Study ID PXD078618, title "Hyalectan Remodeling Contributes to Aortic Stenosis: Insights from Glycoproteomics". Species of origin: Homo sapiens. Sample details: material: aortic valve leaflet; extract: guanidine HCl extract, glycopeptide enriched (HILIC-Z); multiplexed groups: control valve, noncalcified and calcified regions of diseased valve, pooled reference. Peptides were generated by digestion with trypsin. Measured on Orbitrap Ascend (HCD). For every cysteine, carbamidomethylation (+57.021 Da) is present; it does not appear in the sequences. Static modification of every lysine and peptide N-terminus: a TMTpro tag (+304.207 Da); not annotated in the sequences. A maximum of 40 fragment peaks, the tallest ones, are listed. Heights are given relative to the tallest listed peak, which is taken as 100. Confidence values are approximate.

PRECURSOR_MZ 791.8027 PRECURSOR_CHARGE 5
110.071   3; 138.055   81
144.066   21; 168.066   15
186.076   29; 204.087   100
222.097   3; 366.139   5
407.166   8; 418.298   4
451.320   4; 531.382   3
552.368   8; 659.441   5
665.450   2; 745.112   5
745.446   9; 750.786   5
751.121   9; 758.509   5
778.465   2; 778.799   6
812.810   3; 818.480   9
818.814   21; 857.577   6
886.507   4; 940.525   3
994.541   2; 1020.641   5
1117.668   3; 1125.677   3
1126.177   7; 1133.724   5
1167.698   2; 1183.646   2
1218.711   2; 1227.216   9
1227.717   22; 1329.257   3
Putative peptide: LLQVVYLHSNN[Glycan:HexNAc6Hex3]ITK, 90%
Mass error: +0.8 ppm
Explained intensity: 87%
Observed mass: 3953.977 Da
Stretches of unproven order: H8-N11
Assigned peaks:
110.071 → immonium H
138.055 → HexNAc fragment
144.066 → HexNAc fragment
168.066 → HexNAc-2H2O
186.076 → HexNAc-H2O
204.087 → HexNAc
366.139 → HexHexNAc
418.298 → b1
451.320 → y1
531.382 → b2
552.368 → y2
659.441 → b3
665.450 → y3
750.786 → Y0^3+
751.121 → Y0^3+ isotope
758.509 → b4
818.480 → Y1^3+
818.814 → Y1^3+ isotope
857.577 → b5
1020.641 → b6
1125.677 → Y0^2+
1126.177 → Y0^2+ isotope
1133.724 → b7
1227.216 → Y1^2+
1227.717 → Y1^2+ isotope